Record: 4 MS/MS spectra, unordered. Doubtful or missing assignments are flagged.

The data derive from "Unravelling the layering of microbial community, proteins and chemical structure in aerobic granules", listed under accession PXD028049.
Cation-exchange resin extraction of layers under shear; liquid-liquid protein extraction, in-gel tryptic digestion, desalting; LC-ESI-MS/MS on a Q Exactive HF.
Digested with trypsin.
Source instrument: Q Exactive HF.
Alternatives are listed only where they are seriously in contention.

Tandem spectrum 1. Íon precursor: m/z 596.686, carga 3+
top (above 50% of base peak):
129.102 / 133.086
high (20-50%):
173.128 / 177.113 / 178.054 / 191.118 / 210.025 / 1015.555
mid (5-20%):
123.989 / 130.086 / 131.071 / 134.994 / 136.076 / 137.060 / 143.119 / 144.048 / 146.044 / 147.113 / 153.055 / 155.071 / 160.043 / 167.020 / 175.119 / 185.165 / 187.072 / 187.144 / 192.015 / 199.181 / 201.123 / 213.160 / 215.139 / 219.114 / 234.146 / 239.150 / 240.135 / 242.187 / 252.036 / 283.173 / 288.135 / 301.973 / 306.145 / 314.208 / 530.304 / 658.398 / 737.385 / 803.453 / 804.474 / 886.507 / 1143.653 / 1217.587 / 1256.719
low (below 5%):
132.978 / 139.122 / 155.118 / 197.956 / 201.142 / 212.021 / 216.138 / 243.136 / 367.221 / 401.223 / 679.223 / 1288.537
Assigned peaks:
y1	175.119
a2	191.118
b2	219.114
b3-18	288.135
b3	306.145
internal SIL	314.208
b4-18	401.223
y4	530.304
y5	658.398
y7	886.507
y8	1015.555
y9	1143.653
y10	1256.719
Best match: AFSILLKEEVKNIQR
ID confidence: 99%
Calculated monoisotopic mass: 1787.0305 Da | Backbone bonds with an ion: 9 of 14 | Neutral mass: 1787.036 Da

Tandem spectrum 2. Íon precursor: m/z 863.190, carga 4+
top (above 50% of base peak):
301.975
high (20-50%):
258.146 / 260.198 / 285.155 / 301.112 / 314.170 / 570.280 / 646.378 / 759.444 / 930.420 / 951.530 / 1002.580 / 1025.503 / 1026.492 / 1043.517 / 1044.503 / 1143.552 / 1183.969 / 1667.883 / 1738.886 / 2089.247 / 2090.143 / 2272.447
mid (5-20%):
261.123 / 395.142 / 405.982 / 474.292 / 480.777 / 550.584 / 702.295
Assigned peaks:
b3	258.146
y2	260.198
internal VAN	285.155
internal DAN	301.112
internal VVD	314.170
y4	474.292
y6	646.378
b7	702.295
b9	930.420
y9	1002.580
b10-18	1025.503
b10-17	1026.492
b10	1043.517
y16	1738.886
Best match: SVANSQDIDLVVDANAVAYNSSDVKDITADVLK
ID confidence: 90%
Calculated monoisotopic mass: 3448.7209 Da | Backbone bonds with an ion: 9 of 32 | Neutral mass: 3448.731 Da

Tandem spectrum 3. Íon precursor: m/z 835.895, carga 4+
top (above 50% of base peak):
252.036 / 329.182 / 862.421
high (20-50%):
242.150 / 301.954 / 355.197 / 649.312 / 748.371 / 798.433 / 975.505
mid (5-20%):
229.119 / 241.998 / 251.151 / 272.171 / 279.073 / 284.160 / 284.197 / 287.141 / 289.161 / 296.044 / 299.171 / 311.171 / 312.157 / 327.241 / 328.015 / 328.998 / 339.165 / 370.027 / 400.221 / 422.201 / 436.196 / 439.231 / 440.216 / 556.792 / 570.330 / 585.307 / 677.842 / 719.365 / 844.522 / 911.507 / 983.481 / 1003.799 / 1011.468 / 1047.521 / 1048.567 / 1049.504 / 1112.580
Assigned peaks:
internal LAG	242.150
internal HL	251.151
y2	289.161
internal NLA	299.171
b3-18	311.171
b3-17	312.157
b3	329.182
b4	400.221
y3	436.196
b5-18	439.231
b5-17	440.216
y9^2+	556.792
b6	570.330
y5	649.312
y12^2+	677.842
y6	748.371
y7	862.421
y8-64	911.507
y8	975.505
y9-64	1048.567
y9	1112.580
Best match: TNLAGLMDGYFHHEASIEGGQHLNVNVM[+15.9949]NR
ID confidence: 90%
Calculated monoisotopic mass: 3339.5513 Da | Backbone bonds with an ion: 11 of 29 | Neutral mass: 3339.551 Da

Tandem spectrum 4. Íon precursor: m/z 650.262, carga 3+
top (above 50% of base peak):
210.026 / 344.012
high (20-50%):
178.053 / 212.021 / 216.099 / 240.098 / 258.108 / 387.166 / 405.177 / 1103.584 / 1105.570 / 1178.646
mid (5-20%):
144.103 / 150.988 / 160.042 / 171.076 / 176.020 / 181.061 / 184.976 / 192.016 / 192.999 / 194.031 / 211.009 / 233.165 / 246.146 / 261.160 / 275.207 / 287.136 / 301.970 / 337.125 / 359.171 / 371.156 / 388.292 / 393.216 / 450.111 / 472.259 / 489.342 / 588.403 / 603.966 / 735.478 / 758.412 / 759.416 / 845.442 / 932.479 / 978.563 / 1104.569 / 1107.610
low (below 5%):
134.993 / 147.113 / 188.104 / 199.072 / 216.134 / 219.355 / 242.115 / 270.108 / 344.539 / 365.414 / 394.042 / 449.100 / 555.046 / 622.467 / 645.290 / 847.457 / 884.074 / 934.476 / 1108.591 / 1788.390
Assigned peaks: none
Best match: unassigned
Neutral mass: 1947.764 Da